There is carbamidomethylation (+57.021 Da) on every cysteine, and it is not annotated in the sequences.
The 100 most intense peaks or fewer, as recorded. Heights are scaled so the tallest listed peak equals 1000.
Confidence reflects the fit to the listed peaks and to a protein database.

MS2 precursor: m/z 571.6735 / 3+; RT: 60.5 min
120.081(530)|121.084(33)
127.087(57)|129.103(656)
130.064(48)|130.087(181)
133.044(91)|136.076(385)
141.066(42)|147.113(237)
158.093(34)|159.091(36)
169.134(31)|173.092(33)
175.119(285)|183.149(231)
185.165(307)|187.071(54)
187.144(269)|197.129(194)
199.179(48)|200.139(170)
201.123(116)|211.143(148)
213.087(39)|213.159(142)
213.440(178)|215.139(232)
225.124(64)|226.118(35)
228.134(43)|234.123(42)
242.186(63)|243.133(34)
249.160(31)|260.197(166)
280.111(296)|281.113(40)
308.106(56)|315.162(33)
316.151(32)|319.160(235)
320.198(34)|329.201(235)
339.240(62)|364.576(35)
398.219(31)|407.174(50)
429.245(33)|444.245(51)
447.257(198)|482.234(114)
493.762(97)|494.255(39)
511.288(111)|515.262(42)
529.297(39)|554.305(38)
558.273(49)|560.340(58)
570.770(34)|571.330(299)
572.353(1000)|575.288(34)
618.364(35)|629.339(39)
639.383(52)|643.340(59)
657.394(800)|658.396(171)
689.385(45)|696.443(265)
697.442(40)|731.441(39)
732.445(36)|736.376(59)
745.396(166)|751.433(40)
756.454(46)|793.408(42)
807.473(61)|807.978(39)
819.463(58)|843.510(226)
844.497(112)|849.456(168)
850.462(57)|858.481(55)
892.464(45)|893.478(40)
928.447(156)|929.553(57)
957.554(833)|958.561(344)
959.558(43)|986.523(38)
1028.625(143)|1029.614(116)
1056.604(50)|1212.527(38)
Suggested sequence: VLIRVDFNVPLKGDK
Estimated confidence: confident
PTMs: none
Molecular formula: C79H133N21O21
Monoisotopic mass: 1711.9985 Da
Share of listed intensity explained: 50%
Bond coverage: 10 of 14
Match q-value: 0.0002
Protein's organism: Dreissena polymorpha
Order not shown by the fragments: I3-D6, G13-D14
Peak identities: b8 957.554 | y6 657.394 | y1-18 129.103 | imm(F) 120.081 | b8 13C 958.561 | a2 185.165 | b6 696.443 | y1 147.113 | y3 319.160 | y6(2+) 329.201 | internal PL-28 183.149 | b7 843.510 | y4 447.257 | internal VP 197.129 | y1-17 130.087 | y6 13C 658.396 | internal PL 211.143 | b2 213.159 | internal PLKGD 511.288 | internal LK 242.186 | internal PLK 339.240 | y14(2+) 807.473 | y5 560.340 | a8 929.553 | y6-18 639.383 | y7 756.454 | b8 13C2 959.558 | b6 13C 697.442 | y14(2+) 13C 807.978 | y6-18(2+) 320.198 | imm(F) 13C 121.084 | y4-18 429.245 | internal VP-28 169.134

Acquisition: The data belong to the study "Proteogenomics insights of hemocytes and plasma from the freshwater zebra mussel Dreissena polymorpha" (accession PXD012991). In terms of species, the sample is from Dreissena polymorpha. Digest: trypsin. MS used: Q Exactive.